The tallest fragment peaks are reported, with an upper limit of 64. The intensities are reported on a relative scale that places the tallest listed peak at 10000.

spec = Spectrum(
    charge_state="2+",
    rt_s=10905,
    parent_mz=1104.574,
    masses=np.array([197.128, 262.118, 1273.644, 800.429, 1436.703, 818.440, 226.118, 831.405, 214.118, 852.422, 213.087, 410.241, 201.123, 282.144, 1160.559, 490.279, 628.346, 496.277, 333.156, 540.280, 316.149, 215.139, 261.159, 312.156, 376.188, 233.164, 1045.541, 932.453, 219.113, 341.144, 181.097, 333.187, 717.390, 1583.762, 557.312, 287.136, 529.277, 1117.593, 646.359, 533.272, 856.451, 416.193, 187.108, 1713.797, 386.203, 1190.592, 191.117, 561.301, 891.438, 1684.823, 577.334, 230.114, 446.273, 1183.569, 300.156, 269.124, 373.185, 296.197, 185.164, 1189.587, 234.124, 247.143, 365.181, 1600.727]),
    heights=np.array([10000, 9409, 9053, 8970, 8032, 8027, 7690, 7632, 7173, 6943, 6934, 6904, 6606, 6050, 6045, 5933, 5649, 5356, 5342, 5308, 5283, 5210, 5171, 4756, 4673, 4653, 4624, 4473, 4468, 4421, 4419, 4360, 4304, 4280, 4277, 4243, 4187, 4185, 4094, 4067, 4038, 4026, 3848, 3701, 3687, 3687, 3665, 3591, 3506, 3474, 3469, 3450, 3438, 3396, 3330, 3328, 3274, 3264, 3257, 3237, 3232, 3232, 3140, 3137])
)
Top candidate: LVPDVTFYLDLTPEDALMR (prob. 0.90)
PTMs: none
Bonds covered: 9 of 18
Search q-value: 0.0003
Taxon: Chlorobaculum tepidum
Measured neutral mass: 2207.133 Da
Stretches of unproven order: L1-V5, P13-D15, A16-R19
Annotated peaks: 185.16 [a2], 490.28 [y4], 831.41 [y7], 932.45 [y8], 1045.54 [y9], 1160.56 [y10], 1273.64 [y11], 1436.70 [y12], 1583.76 [y13], 1684.82 [y14]

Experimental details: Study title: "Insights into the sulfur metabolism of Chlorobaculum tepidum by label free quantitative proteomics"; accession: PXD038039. Source organism: Chlorobaculum tepidum TLS. Experimental condition: material: whole cell lysate; time: 20 hours post incubation. The proteins were cleaved with trypsin. Fragmented by HCD.